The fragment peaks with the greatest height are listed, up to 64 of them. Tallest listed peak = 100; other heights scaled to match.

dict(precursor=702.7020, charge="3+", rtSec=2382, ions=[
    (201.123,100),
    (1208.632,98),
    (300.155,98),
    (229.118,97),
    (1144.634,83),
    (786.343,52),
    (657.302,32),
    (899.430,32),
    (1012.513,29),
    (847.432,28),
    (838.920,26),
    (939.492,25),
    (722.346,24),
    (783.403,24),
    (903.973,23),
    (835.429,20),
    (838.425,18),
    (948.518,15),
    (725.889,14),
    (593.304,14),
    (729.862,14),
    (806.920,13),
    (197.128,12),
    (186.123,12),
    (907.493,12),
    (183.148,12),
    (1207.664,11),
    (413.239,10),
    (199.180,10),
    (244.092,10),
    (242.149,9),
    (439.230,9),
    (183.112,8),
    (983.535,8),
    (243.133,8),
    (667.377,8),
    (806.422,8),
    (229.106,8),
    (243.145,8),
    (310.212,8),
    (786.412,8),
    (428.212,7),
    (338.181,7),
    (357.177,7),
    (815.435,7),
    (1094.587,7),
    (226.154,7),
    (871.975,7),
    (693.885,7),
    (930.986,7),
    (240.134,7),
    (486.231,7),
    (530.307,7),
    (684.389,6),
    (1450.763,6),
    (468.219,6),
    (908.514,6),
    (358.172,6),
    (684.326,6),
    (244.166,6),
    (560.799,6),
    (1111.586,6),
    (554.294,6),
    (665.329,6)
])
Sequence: DLALQDGGKPVLIEAM(+15.99)TYR
Conf.: 99%
Mods: oxidation on M16; Mass error: +0.7 ppm; Share of listed intensity explained: 86%; Bonds covered: 13 of 18; Protein: 2-oxoisovalerate dehydrogenase subunit alpha (CTHT_0043530, G0S8V2); Position in protein: 326-344; Precursor neutral mass: 2105.084 Da; Order not fixed by the main ion series: D1-L2, G7-K9, A15-M16, Y18-R19
Annotation:
| m/z | ion |
|---|---|
| 186.123 | GK internal |
| 197.128 | PV internal |
| 201.123 | a2+ |
| 226.154 | KP internal |
| 229.118 | b2+ |
| 242.149 | LQ internal |
| 243.133 | IE internal |
| 243.145 | GGK internal |
| 244.092 | QD internal |
| 300.155 | b3+ |
| 310.212 | PVL internal |
| 338.181 | y2+ |
| 357.177 | LQD internal |
| 358.172 | DGGK internal |
| 413.239 | b4+ |
| 428.212 | ALQD internal |
| 439.230 | y3+ |
| 593.304 | y5-CH4SO+ |
| 657.302 | y5+ |
| 693.885 | y13-CH4SO++ |
| 722.346 | y6-CH4SO+ |
| 725.889 | y13++ |
| 783.403 | y14++ |
| 786.343 | y6+ |
| 815.435 | y15-CH4SO++ |
| 835.429 | y7-CH4SO+ |
| 838.425 | y15-H2O++ |
| 838.920 | y15-NH3++ |
| 847.432 | y15++ |
| 871.975 | y16-CH4SO++ |
| 899.430 | y7+ |
| 903.973 | y16++ |
| 907.493 | y17-CH4SO++ |
| 930.986 | y17-NH3++ |
| 939.492 | y17++ |
| 948.518 | y8-CH4SO+ |
| 1012.513 | y8+ |
| 1094.587 | b11+ |
| 1111.586 | y9+ |
| 1144.634 | y10-CH4SO+ |
| 1207.664 | b12+ |
| 1208.632 | y10+ |
| 1450.763 | y13+ |

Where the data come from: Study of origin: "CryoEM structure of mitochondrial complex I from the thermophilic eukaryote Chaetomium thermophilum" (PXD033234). The specimen is from Thermochaetoides thermophila. Experimental condition: material: purified mitochondrial complex I. Protease: trypsin. Instrument used: Orbitrap Fusion Lumos. Fragmentation used: HCD.